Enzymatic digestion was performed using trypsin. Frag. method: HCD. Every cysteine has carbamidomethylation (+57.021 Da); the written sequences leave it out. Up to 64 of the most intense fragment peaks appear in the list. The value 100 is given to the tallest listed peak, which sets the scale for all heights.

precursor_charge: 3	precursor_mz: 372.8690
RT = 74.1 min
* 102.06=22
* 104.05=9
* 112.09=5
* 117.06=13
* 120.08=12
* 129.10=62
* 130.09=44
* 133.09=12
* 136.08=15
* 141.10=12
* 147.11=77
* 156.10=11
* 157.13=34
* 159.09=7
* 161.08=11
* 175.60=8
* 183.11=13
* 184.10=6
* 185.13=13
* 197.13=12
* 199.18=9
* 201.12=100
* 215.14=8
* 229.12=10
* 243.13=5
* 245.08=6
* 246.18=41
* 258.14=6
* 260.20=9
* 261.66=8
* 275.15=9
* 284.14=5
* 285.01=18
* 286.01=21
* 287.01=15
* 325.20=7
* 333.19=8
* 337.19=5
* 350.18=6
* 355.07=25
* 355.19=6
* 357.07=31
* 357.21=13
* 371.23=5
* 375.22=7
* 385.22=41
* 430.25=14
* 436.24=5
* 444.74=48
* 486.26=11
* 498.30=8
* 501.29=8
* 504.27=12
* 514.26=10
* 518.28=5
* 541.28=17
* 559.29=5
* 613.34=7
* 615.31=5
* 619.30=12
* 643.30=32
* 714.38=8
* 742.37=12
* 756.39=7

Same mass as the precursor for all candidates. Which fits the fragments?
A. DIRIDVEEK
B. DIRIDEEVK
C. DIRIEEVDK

Option B.

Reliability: confident, 99%
Interpreted peaks: 102.06 = E immonium; 112.09 = R-NH3 immonium; 129.10 = y1-H2O; 130.09 = y1-NH3; 147.11 = y1; 201.12 = a2; 229.12 = b2; 245.08 = internal DE; 246.18 = y2; 357.21 = y3-H2O; 375.22 = y3; 385.22 = b3; 444.74 = y7²⁺; 486.26 = y4-H2O; 498.30 = b4; 501.29 = y8²⁺; 504.27 = y4; 514.26 = internal RIDE; 613.34 = b5; 619.30 = y5; 714.38 = a6; 742.37 = b6